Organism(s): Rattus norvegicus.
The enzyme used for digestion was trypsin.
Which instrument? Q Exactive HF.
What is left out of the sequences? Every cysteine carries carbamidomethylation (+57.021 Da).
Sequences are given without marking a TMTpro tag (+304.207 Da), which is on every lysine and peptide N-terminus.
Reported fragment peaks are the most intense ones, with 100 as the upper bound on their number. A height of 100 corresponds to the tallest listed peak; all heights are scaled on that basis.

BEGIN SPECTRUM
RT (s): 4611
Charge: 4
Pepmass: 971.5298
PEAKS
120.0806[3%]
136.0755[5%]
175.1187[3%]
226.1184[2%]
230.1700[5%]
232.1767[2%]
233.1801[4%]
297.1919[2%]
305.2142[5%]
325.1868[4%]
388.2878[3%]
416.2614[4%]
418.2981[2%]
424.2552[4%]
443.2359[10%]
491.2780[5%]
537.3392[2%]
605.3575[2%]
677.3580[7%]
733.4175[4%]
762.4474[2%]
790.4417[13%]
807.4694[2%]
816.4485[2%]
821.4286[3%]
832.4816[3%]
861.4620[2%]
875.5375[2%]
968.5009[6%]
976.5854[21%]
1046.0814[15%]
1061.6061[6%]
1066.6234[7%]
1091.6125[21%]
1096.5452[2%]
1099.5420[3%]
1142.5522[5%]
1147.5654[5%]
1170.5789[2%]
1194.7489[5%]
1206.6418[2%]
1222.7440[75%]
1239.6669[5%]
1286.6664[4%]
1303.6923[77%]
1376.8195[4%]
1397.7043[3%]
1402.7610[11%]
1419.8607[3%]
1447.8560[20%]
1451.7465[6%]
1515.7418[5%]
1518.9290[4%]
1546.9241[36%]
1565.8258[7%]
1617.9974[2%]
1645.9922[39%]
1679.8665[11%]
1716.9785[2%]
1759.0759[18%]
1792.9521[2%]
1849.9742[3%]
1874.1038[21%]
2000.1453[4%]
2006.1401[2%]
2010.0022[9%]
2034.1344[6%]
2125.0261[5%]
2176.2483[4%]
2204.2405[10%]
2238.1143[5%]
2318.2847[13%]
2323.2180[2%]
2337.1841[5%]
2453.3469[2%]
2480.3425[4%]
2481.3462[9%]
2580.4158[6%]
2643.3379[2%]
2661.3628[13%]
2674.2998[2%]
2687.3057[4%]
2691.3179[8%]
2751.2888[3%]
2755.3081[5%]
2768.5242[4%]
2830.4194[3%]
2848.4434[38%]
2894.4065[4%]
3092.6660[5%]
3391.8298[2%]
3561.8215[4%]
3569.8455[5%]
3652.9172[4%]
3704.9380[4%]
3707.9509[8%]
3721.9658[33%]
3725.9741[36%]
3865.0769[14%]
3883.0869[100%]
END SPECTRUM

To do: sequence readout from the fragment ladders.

Precursor record: m/z 971.5298 | charge 4+ | neutral mass 3882.090 Da.

Stepping through the y ions from the C-terminus, beginning from water plus a proton (19.018):
y1 175.1187: +156.1009 = R
y(n) 443.2359: +268.1172 = a gap (could be H + M, in either order)
y(n) 875.5375: +432.3016 = K(+304.21)
y(n) 976.5854: +101.0479 = T
y(n) 1091.6125: +115.0271 = D
y(n) 1206.6418: +115.0293 = D
y(n) 1303.6923: +97.0505 = P
y(n) 1402.7610: +99.0687 = V
y(n) 1565.8258: +163.0648 = Y
y(n) 1679.8665: +114.0407 = N
y(n) 1792.9521: +113.0856 = L/I
y(n) 1849.9742: +57.0221 = G
y(n) 2010.0022: +160.0280 = C(+57.02)
y(n) 2125.0261: +115.0239 = D
y(n) 2238.1143: +113.0882 = L/I
y(n) 2337.1841: +99.0698 = V
y(n) 2661.3628: +324.1787 = a stretch of undetermined residues
Between the last y ion and the whole peptide (MH+): 1221.73 = a stretch of undetermined residues

Beginning at a proton (1.007), read the b ions from the N-terminus:
b(n) 491.2780: +490.2707 = a gap (could be W, or A + D, or E + G, after taking off the terminal +304.21, in either order)
b(n) 677.3580: +186.0800 = W
b(n) 790.4417: +113.0837 = L/I
b(n) 1222.7440: +432.3023 = K(+304.21)
b(n) 1376.8195: +154.0755 = a gap (could be G + P, in either order)
b(n) 1447.8560: +71.0365 = A
b(n) 1546.9241: +99.0681 = V
b(n) 1645.9922: +99.0681 = V
b(n) 1759.0759: +113.0837 = L/I
b(n) 1874.1038: +115.0279 = D
b(n) 2034.1344: +160.0306 = C(+57.02)
b(n) 2204.2405: +170.1061 = a gap (could be A + V, or G + L/I, in either order)
b(n) 2318.2847: +114.0442 = N
b(n) 2481.3462: +163.0615 = Y
b(n) 2580.4158: +99.0696 = V

So far the sequence reads (490.2707 Da)WLK(154.0755 Da)AVVLDCGLNYVPDDTK(268.1172 Da)R, with masses in place of the unread parts. I and L are not distinguished.

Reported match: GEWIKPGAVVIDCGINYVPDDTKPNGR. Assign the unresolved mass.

490.2707 Da is [TMTpro]-GE, whose residues add up to 490.271.
154.0755 Da is PG, whose residues add up to 154.074.
268.1172 Da is PNG, whose residues add up to 268.117.
Whole peptide: calculated 3882.092 Da, measured 3882.090.

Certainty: high
Identified fragments:
* 136.0755 = imm Y
* 175.1187 = y1
* 226.1184 = PGA internal
* 305.2142 = intact tag
* 325.1868 = PGAV internal
* 424.2552 = PGAVV internal
* 443.2359 = y4
* 491.2780 = b2
* 537.3392 = PGAVVI internal
* 677.3580 = b3
* 762.4474 = a4
* 790.4417 = b4
* 861.4620 = PDDTK internal
* 875.5375 = y5
* 976.5854 = y6
* 1046.0814 = b14^2
* 1091.6125 = y7
* 1194.7489 = a5
* 1206.6418 = y8
* 1222.7440 = b5
* 1286.6664 = y9-NH3
* 1303.6923 = y9
* 1376.8195 = b7
* 1402.7610 = y10
* 1419.8607 = a8
* 1447.8560 = b8
* 1518.9290 = a9
* 1546.9241 = b9
* 1565.8258 = y11
* 1617.9974 = a10
* 1645.9922 = b10
* 1679.8665 = y12
* 1759.0759 = b11
* 1792.9521 = y13
* 1849.9742 = y14
* 1874.1038 = b12
* 2006.1401 = a13
* 2010.0022 = y15
* 2034.1344 = b13
* 2125.0261 = y16
* 2176.2483 = a15
* 2204.2405 = b15
* 2238.1143 = y17
* 2318.2847 = b16
* 2337.1841 = y18
* 2453.3469 = a17
* 2481.3462 = b17
* 2580.4158 = b18
* 2643.3379 = y22-H2O
* 2661.3628 = y22
* 3883.0869 = prec